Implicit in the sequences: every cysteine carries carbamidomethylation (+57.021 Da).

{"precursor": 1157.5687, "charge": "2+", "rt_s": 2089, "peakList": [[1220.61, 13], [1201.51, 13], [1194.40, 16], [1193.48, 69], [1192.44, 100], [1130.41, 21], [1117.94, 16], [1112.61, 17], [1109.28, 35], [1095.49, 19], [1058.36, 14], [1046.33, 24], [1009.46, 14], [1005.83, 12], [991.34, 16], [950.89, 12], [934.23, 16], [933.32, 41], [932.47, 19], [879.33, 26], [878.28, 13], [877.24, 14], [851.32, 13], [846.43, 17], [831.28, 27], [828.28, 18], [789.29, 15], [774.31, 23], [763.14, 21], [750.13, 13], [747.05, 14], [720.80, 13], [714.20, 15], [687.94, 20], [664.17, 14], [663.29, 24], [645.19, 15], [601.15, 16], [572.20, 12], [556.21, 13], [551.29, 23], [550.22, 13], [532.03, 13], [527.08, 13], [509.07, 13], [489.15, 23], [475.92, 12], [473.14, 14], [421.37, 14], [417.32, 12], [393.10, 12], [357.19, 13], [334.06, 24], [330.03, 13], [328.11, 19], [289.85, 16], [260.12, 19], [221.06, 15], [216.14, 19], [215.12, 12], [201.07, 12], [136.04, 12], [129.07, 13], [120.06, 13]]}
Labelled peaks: y11 = 1192.44; y11 isotope = 1193.48; y8 = 831.28; b3 = 334.06; b6 = 663.29; y4 = 489.15; y7 or b7-NH3 = 774.31; y2 = 260.12; y10 = 1095.49; b9-H2O = 991.34; b6-H2O = 645.19; b2 = 221.06; b9 = 1009.46; y1-H2O = 129.07; b11-H2O = 1201.51; b5 = 550.22; immonium Y = 136.04
What it could be:
  GYLTDLQSMIPTYGGDINDIK, 99%
Mods: none
Molecular formula: C102H160N24O35S
Theoretical neutral mass: 2313.1199 Da
Backbone bonds with an ion: 10 of 20
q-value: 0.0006
Organism: Drosophila melanogaster
Order taken from the database: G1-Y2, T4-D5, Q7-M9, T12-Y13, G14-I17, N18-D19, I20-K21

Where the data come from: Species in the dataset: Drosophila melanogaster and Homo sapiens. The digestion used trypsin. Instrument of acquisition: Orbitrap Fusion. Low-resolution MS/MS; allow 0.5 m/z on fragment masses.